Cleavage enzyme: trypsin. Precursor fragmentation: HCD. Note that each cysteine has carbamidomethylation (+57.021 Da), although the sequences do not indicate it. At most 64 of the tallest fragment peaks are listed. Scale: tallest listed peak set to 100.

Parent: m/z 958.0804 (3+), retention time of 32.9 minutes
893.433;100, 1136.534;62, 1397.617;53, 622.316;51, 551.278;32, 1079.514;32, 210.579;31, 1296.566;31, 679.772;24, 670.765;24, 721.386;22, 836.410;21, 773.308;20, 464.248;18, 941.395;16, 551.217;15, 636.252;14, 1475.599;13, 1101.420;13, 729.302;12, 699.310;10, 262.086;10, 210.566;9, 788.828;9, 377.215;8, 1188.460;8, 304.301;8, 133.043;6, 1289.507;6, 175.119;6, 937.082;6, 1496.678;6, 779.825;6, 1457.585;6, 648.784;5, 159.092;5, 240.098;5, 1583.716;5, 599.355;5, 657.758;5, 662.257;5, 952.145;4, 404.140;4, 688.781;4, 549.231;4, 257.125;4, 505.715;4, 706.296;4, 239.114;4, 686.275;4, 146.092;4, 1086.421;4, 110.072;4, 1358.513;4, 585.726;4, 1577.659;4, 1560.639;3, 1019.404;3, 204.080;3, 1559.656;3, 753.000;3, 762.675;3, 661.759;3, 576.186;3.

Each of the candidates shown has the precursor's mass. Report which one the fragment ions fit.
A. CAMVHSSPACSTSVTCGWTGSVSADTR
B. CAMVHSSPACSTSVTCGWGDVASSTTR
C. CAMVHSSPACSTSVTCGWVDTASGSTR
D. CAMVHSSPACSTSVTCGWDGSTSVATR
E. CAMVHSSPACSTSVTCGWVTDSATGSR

B.

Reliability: 99%
Annotation: 175.119 is y1; 377.215 is y3; 464.248 is y4; 551.278 is y5; 622.316 is y6; 721.386 is y7; 836.410 is y8; 893.433 is y9; 1079.514 is y10; 1136.534 is y11; 1296.566 is y12; 648.784 is y12²⁺; 1397.617 is y13; 699.310 is y13²⁺; 1496.678 is y14; 1583.716 is y15; 686.275 is b6; 773.308 is b7; 941.395 is b9; 1101.420 is b10; 551.217 is b10²⁺; 1188.460 is b11; 1289.507 is b12; 1475.599 is b14; 788.828 is b15²⁺; 585.726 is b11-H2O²⁺; 636.252 is b12-H2O²⁺; 679.772 is b13-H2O²⁺; 1457.585 is b14-H2O; 729.302 is b14-H2O²⁺; 779.825 is b15-H2O²⁺; 133.043 is a1; 204.080 is a2; 262.086 is internal TC; 404.140 is internal CGW; 110.072 is immonium H; 159.092 is immonium W